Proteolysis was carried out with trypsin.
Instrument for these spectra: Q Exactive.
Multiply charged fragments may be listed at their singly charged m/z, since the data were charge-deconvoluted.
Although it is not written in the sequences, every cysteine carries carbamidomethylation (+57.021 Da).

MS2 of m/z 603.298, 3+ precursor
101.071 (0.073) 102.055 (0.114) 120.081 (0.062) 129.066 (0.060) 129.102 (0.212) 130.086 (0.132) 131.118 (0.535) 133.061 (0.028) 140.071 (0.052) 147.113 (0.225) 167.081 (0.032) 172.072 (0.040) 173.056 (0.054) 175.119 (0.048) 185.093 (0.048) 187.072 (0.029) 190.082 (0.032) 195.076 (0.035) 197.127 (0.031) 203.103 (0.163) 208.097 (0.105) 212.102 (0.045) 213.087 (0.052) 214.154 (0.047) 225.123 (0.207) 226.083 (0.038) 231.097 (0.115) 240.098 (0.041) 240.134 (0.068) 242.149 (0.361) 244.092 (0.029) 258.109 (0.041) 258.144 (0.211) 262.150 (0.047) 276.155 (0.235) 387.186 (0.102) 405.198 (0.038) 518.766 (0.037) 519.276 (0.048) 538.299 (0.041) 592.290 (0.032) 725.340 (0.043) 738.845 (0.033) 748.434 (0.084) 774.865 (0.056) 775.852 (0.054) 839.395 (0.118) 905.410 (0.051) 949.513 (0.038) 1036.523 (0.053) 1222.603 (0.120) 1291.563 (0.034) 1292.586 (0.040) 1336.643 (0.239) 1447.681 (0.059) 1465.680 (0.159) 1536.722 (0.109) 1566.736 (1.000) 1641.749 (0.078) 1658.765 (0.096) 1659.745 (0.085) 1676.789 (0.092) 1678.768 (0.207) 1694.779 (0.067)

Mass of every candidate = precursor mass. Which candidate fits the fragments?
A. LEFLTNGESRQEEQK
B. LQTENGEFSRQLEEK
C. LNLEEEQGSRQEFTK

B
Ion types: b and y; matched: 2 for A, 11 for B and 2 for C.

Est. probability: 99%
Fragment matches:
147.113: y1
276.155: y2
405.198: y3
203.103: y3++
518.766: y8++
1222.603: y10
1336.643: y11
1465.680: y12
1566.736: y13
1694.779: y14
242.149: b2
129.102: y1-H2O
130.086: y1-NH3
258.144: y2-H2O
387.186: y3-H2O
1447.681: y12-H2O
774.865: y13-H2O++
1676.789: y14-H2O
839.395: y14-NH3++
225.123: b2-NH3
214.154: a2
172.072: NG internal
187.072: GE internal
213.087: TE-H2O internal
226.083: EN-H2O internal
231.097: TE internal
244.092: EN internal
101.071: Q immonium
102.055: E immonium
120.081: F immonium